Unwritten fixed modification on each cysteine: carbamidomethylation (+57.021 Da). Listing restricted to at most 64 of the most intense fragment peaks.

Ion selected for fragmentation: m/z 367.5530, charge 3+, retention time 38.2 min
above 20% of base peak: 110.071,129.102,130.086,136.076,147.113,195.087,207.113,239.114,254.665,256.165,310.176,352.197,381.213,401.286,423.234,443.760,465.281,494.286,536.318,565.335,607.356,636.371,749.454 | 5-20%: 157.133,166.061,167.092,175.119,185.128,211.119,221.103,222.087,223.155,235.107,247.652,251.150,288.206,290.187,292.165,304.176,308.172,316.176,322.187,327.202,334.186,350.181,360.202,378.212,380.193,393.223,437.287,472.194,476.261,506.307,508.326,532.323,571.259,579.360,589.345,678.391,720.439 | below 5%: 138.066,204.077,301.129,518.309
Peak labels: 381.213: y3, 310.176: y2, 147.113: y1, 352.197: b3, 239.114: internal TH, 494.286: y9²⁺, 136.076: immonium Y, 749.454: y7, 607.356: b6, 129.102: y1-H2O, 130.086: y1-NH3, 536.318: b5, 636.371: y6, 110.071: immonium H, 565.335: y5, 207.113: internal AY-CO, 443.760: y8²⁺, 423.234: internal THLA, 256.165: internal LAA, 465.281: b4, 185.128: internal LA, 334.186: b3-H2O, 251.150: internal HL, 157.133: internal LA-CO, 589.345: b6-H2O, 327.202: internal AALA, 579.360: a6, 292.165: y2-H2O, 223.155: internal HL-CO, 437.287: a4, 211.119: internal TH-CO, 393.223: internal HLAA, 508.326: a5, 221.103: internal TH-H2O, 247.652: y4²⁺, 720.439: b7, 322.187: internal HLA, 235.107: internal AY, 518.309: b5-H2O
Assignment: LTHLAALAYK
Confidence in the match: almost certain
Close rivals: none found
Monoisotopic mass: 1099.6390 Da; Precursor error: -1.6 ppm; Explained intensity: 85%; Source protein: Tigger transposable element-derived protein 5 (TIGD5, Q53EQ6); Taxon: Homo sapiens; Observed mass: 1099.637 Da

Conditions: Taxon: Homo sapiens. Fragmentation mode: HCD.